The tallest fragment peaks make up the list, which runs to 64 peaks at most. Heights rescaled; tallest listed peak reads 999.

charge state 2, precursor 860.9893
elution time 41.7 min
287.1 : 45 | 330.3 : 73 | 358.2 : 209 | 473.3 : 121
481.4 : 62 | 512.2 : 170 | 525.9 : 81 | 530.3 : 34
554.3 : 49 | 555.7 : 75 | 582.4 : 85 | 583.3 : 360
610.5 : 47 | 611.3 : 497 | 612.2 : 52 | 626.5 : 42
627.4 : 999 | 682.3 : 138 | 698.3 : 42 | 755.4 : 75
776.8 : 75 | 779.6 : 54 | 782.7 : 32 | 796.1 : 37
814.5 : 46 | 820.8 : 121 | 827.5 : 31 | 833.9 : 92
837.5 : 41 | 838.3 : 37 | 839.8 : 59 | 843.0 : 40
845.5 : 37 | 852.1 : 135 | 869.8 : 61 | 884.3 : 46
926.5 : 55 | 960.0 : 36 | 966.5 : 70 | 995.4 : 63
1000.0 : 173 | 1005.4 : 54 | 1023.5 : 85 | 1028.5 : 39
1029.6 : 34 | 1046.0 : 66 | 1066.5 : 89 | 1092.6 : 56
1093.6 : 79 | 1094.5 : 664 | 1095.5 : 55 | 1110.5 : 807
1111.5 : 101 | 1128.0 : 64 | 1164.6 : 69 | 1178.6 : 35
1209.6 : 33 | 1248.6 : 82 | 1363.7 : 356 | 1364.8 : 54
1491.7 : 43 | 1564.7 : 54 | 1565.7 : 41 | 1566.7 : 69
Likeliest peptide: (tmt)-GAPGVPSGNGAPGPK(tmt) (prob. 99%)
Monoisotopic mass: 1719.9674 Da
Mass error: -1.9 ppm
Share of listed intensity explained: 74%
Observed mass: 1719.964 Da
Specificity: one end was not made by the enzyme
Explained peaks:
- b1, 287.1
- a2, 330.3
- b2, 358.2
- y2, 473.3
- b4, 512.2
- y3, 530.3
- y10²⁺, 555.7
- a5, 583.3
- b5, 611.3
- b5 iso1, 612.2
- y4, 627.4
- y13²⁺, 682.3
- y5, 698.3
- y6, 755.4
- p-H2O²⁺, 852.1
- y8, 926.5
- b9, 966.5
- b10-H2O, 1005.4
- b10, 1023.5
- a11, 1066.5
- y10-H2O, 1092.6
- y10-NH3, 1093.6
- b11, 1094.5
- b11 iso1, 1095.5
- y10, 1110.5
- y10 iso1, 1111.5
- y11, 1209.6
- b13, 1248.6
- y13, 1363.7
- y13 iso1, 1364.8

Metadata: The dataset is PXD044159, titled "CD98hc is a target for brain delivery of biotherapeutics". Sample from Homo sapiens. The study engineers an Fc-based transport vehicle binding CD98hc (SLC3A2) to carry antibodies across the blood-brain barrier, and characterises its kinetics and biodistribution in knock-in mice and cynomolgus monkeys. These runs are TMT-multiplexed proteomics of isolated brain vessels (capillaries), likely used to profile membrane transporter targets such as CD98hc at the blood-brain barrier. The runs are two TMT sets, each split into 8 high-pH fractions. The digestion used trypsin. Mass spectrometer: Orbitrap Fusion. Fragmentation method: CID. Fragment masses are of low resolution, good to about 0.5 m/z.